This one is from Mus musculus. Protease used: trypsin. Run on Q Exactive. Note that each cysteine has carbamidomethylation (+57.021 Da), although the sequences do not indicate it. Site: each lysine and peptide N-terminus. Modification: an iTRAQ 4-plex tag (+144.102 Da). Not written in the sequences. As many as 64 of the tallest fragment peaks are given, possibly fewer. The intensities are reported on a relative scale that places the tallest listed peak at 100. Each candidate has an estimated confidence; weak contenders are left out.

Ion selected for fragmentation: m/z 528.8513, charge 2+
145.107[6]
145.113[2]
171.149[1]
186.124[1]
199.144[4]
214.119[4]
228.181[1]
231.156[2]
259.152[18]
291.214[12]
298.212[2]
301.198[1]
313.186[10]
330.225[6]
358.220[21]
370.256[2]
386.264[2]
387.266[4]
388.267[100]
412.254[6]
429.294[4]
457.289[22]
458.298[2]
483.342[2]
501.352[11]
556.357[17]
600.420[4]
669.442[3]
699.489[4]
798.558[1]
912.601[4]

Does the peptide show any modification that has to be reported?
No, there is none to report.

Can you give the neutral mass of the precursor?
The m/z less the proton mass (1.00728), all multiplied by 2, is 1055.688 Da.

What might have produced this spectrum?
NVVVIPK
Assignment confidence: 90%
Runners-up: none found

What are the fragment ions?
171.149 = internal-VV-CO, 199.144 = internal-VV, 231.156 = a1, 259.152 = b1, 291.214 = y1, 298.212 = internal-VVV, 330.225 = a2, 358.220 = b2, 370.256 = y2-H2O, 388.267 = y2, 429.294 = a3, 457.289 = b3, 483.342 = y3-H2O, 501.352 = y3, 556.357 = b4, 600.420 = y4, 669.442 = b5, 699.489 = y5, 798.558 = y6

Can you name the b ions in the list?
b1, b2, b3, b4 and b5.

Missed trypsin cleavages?
Zero.